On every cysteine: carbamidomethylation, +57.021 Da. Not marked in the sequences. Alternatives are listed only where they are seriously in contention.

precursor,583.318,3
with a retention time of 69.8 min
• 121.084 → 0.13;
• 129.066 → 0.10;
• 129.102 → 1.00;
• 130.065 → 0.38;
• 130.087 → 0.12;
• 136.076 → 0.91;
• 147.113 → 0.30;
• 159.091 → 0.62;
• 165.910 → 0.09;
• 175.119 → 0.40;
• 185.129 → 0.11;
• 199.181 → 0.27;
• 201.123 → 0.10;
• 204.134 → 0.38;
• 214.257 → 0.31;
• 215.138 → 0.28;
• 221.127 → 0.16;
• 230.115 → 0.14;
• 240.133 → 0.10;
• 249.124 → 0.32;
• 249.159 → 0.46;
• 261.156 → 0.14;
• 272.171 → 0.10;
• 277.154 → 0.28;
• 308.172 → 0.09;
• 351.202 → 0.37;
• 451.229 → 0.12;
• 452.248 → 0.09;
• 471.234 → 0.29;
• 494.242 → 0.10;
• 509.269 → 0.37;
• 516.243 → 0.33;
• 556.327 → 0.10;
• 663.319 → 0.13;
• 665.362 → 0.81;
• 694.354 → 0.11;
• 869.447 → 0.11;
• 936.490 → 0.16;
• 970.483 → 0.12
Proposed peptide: IGHYIIGDTLGVGTFGK
Conf.: 99%
Chemical formula: C81H126N20O23; Theoretical neutral mass: 1746.9305 Da; Intensity explained: 47%; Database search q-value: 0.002; Protein: non-specific serine/threonine protein kinase (DPMN_030480, A0A9D4LZ37); Organism: Dreissena polymorpha; Measured neutral mass: 1746.932 Da; Stretches of unproven order: I1-H3, I5-D8, G11-V12
Fragment assignments:
147.113,y1
204.134,y2
351.202,y3
452.248,y4
509.269,y5
665.362,y7
308.172,b3
471.234,b4
869.447,b8
970.483,b9
129.102,y1-H2O
130.087,y1-NH3
136.076,imm. Y

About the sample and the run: The sample analysed here came from Dreissena polymorpha. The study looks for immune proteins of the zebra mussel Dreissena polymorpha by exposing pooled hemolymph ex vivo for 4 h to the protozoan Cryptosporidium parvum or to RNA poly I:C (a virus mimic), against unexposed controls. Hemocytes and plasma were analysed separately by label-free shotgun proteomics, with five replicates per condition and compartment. Enzyme used for proteolysis: trypsin. Instrument: Q Exactive HF.